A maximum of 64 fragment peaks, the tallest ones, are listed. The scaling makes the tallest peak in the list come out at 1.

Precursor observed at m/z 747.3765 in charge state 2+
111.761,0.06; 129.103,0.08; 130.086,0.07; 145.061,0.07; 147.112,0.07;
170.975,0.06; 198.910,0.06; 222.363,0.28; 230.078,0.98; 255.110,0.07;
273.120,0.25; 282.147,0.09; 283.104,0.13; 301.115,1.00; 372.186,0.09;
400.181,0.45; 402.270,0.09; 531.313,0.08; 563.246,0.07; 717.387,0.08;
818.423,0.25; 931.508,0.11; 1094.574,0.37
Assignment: (cam)-DGAVYLTGEEAAIK
Certainty: more likely than not
Annotation:
129.103 → y1-18
130.086 → y1-17
145.061 → a1
147.112 → y1
230.078 → b2
273.120 → a3
283.104 → b3-18
301.115 → b3
372.186 → a4
400.181 → b4
402.270 → y4
531.313 → y5
563.246 → b5
717.387 → y7
818.423 → y8
931.508 → y9
1094.574 → y10

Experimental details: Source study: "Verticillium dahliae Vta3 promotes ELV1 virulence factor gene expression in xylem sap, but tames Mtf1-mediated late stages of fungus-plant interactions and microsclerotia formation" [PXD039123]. Source species: Verticillium dahliae JR2. Recorded for this sample: strain: JR2; material: mycelium; medium: potato dextrose medium; time: 5 days growth; extract: GFP-Trap pull-down eluate. Digest: trypsin. Measurements were performed with Q Exactive HF as the instrument. Processing: isotope clusters collapsed and converted to charge 1; other peaks left as measured.